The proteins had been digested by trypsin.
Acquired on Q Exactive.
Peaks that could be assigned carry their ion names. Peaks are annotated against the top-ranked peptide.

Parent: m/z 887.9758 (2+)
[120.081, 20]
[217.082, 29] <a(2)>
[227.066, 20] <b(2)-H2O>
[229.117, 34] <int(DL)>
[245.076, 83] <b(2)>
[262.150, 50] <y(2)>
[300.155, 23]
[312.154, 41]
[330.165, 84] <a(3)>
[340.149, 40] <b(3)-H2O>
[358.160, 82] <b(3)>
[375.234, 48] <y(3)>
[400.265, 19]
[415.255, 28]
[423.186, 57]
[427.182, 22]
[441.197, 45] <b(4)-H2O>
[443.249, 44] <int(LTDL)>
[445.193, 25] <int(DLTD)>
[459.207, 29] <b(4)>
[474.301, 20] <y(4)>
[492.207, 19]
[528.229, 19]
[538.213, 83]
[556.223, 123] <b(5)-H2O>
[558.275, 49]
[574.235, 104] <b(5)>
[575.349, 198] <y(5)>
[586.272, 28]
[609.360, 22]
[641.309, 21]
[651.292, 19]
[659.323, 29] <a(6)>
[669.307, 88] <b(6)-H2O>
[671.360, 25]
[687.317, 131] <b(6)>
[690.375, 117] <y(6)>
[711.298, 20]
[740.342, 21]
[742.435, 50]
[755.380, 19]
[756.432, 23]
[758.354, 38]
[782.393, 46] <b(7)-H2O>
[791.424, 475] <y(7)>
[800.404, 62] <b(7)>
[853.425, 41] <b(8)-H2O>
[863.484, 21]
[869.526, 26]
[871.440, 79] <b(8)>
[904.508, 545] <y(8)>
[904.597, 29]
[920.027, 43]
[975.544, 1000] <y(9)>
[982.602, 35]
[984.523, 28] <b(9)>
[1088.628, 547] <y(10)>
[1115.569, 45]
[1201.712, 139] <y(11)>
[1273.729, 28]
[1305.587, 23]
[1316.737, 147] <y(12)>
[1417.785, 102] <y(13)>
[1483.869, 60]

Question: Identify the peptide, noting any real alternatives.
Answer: EDLTDLLAITDTVISR - 99%
Probable second peptide in the scan: IGEFDYVLNQPLYQLIEQVKPR, charge 3, m/z 888.15; its peaks: b(3) 300.155, y(3) 400.265, y(6) 756.432, y(8) 982.602, y(10) 1273.729